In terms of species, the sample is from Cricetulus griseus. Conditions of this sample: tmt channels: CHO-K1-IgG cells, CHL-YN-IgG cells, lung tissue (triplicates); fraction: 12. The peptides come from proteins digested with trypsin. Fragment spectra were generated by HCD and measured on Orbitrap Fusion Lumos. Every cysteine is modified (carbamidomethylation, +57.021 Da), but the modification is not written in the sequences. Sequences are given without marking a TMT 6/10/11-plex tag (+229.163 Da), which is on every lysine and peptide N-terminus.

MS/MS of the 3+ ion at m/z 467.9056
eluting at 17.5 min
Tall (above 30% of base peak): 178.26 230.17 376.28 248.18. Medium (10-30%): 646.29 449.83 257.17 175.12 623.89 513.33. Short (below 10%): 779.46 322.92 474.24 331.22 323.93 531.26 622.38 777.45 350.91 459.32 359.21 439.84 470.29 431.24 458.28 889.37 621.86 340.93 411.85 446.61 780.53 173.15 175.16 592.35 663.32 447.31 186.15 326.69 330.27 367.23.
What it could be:
- EDGDQDHK [firm, 99%]
Modified residues: only the fixed ones
Elemental formula: C52[13C]8H94N14[15N]2O22
Precursor mass error: +0.9 ppm
Share of listed intensity explained: 38%
Bonds covered: 6 of 7
Source protein: SPG11, spatacsin vesicle trafficking associated (Spg11, A0A8C2M017)
Protein positions: 1416-1423
Residues the ladder does not order: Q5-D6
Interpreted peaks: 376.28 [y1+] | 513.33 [y2+] | 257.17 [y2++] | 359.21 [b1+] | 474.24 [b2+] | 531.26 [b3+] | 646.29 [b4+] | 889.37 [b6+] | 331.22 [a1+] | 230.17 [tag ion]